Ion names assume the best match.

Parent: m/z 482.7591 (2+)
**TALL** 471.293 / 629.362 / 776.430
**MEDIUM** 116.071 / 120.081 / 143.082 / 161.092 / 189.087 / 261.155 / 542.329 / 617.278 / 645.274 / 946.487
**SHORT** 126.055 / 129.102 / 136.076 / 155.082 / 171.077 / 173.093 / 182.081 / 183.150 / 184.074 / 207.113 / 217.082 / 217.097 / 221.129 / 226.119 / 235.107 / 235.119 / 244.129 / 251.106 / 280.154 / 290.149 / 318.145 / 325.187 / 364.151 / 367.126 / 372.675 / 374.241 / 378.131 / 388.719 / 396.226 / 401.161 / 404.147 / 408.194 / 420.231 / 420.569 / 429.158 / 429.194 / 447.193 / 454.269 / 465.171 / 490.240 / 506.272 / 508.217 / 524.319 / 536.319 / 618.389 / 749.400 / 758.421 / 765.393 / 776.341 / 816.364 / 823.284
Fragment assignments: y2 +NK 261.155 | y3 +L 374.241 | y4 +P 471.293 | y5 +A 542.329 | y6 +S 629.362 | y7 +F 776.430 | y7++ 388.719 | b2 +ST 189.087 | y1-H2O 129.102 | y2-NH3 244.129 | y4-NH3 454.269 | y7-H2O 758.421 | b2-H2O 171.077 | b3-H2O 318.145 | a2 161.092 | internal-FS-CO 207.113 | internal-FS-H2O 217.097 | internal-FS 235.107 | internal-PLN 325.187 | internal-APLN 396.226 | immonium F 120.081
Candidate: STFSAPLNK
Confidence in the match: 0.99
Elemental formula: C43H69N11O14
Intensity explained: 56%
Bonds covered: 6 of 8
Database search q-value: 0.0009
Protein match: WD repeat and coiled-coil-containing protein (WDCP, Q9H6R7)
Position in protein: 449-457
Taxon: Homo sapiens
Residues the ladder does not order: S1-T2, N8-K9

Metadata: This one is from Homo sapiens. Sample details: material: primary tumor tissue (sigmoid colon); clinical group: colon adenocarcinoma; extract: HLA class I peptides (W6/32 immunoprecipitation). Which protease was used? None; the peptides were measured undigested. The measurements were made on Orbitrap Ascend.